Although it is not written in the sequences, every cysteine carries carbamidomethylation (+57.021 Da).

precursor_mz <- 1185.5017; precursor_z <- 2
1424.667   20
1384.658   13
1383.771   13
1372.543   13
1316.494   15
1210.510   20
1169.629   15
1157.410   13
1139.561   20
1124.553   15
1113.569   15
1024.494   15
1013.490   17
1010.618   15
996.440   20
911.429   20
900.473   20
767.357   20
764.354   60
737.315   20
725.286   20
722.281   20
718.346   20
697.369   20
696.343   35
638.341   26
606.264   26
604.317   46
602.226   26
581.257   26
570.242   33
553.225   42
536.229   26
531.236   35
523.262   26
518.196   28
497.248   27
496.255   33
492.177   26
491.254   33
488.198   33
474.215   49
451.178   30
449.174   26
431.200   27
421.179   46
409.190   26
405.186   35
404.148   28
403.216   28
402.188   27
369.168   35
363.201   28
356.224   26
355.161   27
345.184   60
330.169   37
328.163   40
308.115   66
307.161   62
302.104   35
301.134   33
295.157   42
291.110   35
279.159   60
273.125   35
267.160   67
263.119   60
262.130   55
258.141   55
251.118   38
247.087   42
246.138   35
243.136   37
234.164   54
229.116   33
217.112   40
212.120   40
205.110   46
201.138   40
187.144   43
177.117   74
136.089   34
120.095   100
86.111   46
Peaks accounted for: 363.201 is y3 +ESK; 491.254 is y4 +Q; 604.317 is y5 +I; 764.354 is y6 +C; 911.429 is y7 +F; 1024.494 is y8 +I; 1139.561 is y9 +D; 1424.667 is y12 +VDA; 451.178 is b4; 217.112 is y2-NH3; 345.184 is y3-H2O; 474.215 is y4-NH3
Shortlist: {"GFMDFFNSVDADIFCIQESK": "90%"}
Molecular formula: C106H152N24O34S2
Calculated mass: 2369.0344 Da
Precursor mass error: -19.2 ppm
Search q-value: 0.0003
Observed mass: 2368.989 Da
Stretches of unproven order: G1-D4, F5-S8, V9-A11, E18-K20

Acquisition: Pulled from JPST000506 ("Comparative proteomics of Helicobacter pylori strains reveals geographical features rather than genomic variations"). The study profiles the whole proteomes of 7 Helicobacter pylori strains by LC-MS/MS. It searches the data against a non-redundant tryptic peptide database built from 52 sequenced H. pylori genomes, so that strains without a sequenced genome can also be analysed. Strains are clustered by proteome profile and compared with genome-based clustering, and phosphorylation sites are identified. Recorded for this sample: organism: Helicobacter pylori. For digestion, trypsin was used.